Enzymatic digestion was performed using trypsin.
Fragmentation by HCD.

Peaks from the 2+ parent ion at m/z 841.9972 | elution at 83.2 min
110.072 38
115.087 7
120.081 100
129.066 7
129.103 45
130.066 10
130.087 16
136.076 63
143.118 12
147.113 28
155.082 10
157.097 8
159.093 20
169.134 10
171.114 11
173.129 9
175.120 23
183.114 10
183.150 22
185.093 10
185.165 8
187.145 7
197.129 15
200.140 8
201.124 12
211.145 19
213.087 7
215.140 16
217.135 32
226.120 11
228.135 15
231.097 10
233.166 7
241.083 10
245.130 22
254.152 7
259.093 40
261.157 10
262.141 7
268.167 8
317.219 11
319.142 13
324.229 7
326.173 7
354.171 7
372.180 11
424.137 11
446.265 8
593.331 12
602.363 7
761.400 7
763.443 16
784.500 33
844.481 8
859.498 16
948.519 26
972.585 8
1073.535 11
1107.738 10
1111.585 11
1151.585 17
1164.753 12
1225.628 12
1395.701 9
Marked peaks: 147.113 y1 | 261.157 y2 | 784.500 y7 | 1107.738 y10 | 1164.753 y11 | 259.093 b2 | 372.180 b3 | 129.103 y1-H2O | 130.087 y1-NH3 | 241.083 b2-H2O | 354.171 b3-H2O | 231.097 a2 | 268.167 internal GPL | 324.229 internal PLL | 120.081 imm(F)
Candidate: EEIFGPLLPILTVNK - favoured, 80% / EEIFGPLLPIITVNK - outside chance, 10%
Mass alone cannot separate the I and L versions.